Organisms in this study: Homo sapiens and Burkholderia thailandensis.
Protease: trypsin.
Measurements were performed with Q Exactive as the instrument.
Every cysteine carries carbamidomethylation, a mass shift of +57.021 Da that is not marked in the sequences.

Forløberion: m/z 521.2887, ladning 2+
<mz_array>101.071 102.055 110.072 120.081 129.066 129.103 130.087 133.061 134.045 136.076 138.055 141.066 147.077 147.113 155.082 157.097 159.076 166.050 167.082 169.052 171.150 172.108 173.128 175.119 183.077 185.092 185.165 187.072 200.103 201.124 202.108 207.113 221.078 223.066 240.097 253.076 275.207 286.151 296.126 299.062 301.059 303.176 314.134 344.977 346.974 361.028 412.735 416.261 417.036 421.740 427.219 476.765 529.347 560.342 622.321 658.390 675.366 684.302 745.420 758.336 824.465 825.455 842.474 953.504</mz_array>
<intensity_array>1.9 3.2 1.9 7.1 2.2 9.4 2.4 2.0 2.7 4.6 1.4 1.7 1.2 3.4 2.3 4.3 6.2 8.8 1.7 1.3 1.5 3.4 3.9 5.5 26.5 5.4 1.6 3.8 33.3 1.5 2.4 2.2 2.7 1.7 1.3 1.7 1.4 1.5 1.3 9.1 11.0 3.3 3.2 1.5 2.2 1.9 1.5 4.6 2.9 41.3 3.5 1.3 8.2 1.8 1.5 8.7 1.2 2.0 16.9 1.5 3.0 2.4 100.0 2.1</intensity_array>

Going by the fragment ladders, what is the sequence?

The precursor m/z of 521.2887 at charge 2+ translates to a neutral mass of 1040.563 Da.

y series from the C-terminal end, starting value H2O + H+ (19.018):
y1 175.119: +156.101 = R
y2 303.176: +128.057 = Q
y3 416.261: +113.085 = L/I
y4 529.347: +113.086 = L/I
y5 658.390: +129.043 = E
y6 745.420: +87.030 = S
y7 842.474: +97.054 = P
How far from the last y ion to MH+? 199.10 = a gap that could be A + Q

These steps get as far as <199.10>PSELLQR, leaving the gaps open. I and L are not distinguished.

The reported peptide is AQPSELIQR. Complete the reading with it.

The gap of 199.10 is AQ, calculated 199.096.
Peptide mass: 1040.561 Da (calculated).

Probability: 99%
Marked peaks:
mz,ion
175.119,y1
303.176,y2
416.261,y3
529.347,y4
658.390,y5
745.420,y6
842.474,y7
421.740,y7²⁺
200.103,b2
286.151,y2-NH3
824.465,y7-H2O
412.735,y7-H2O²⁺
953.504,y8-NH3
476.765,y8-H2O²⁺
183.077,b2-NH3
172.108,a2
157.097,int. PS-CO
167.082,int. PS-H2O
185.092,int. PS
296.126,int. PSE-H2O
314.134,int. PSE
427.219,int. PSEL
101.071,Imm-Q
102.055,Imm-E